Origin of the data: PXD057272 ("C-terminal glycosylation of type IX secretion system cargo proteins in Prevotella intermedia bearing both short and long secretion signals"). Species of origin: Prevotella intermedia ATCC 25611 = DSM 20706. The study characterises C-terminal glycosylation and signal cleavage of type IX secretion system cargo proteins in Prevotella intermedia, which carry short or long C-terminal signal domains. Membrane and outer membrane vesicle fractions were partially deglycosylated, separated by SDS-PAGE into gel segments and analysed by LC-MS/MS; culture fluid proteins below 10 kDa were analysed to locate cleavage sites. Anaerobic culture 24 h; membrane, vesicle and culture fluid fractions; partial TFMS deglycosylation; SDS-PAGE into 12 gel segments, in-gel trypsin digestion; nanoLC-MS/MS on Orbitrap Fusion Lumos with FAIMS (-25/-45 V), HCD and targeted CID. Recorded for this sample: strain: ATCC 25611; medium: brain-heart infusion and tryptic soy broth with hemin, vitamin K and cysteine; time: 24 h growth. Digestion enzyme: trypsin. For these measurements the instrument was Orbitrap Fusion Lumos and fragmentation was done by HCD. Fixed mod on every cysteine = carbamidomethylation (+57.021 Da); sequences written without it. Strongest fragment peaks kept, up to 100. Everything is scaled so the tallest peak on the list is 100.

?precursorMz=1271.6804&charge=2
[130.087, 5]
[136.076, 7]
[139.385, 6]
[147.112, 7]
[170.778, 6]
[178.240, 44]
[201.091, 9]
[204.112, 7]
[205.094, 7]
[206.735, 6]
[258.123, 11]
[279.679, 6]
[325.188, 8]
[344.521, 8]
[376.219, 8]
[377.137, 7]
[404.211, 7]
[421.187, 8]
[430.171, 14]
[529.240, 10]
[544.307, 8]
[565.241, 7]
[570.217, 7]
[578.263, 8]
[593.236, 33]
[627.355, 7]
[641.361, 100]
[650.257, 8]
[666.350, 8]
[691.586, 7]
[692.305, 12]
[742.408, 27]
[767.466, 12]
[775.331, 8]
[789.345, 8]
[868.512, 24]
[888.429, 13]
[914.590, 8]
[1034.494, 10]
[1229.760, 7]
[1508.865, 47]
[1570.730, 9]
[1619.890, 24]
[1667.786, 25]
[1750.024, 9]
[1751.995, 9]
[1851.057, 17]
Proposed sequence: YGDWAVTIQPLTDKLVTPPASAAK - 90%
Modified residues: none | Formula: C117H184N28O35 | Calculated mass: 2541.3479 Da | Precursor mass error: -0.6 ppm | Matched intensity: 55% | Bond coverage: 9 of 23
Ions assigned: {"130.09": "y1-NH3", "136.08": "Imm-Y", "147.11": "y1", "258.12": "int WA", "376.22": "y4", "430.17": "int GDWA", "544.31": "y6", "565.24": "a5", "593.24": "b5", "641.36": "y7", "692.31": "b6", "742.41": "y8", "888.43": "b8-H2O", "1034.49": "b9", "1508.87": "y15", "1619.89": "y16-NH3", "1750.02": "y17", "1851.06": "y18"}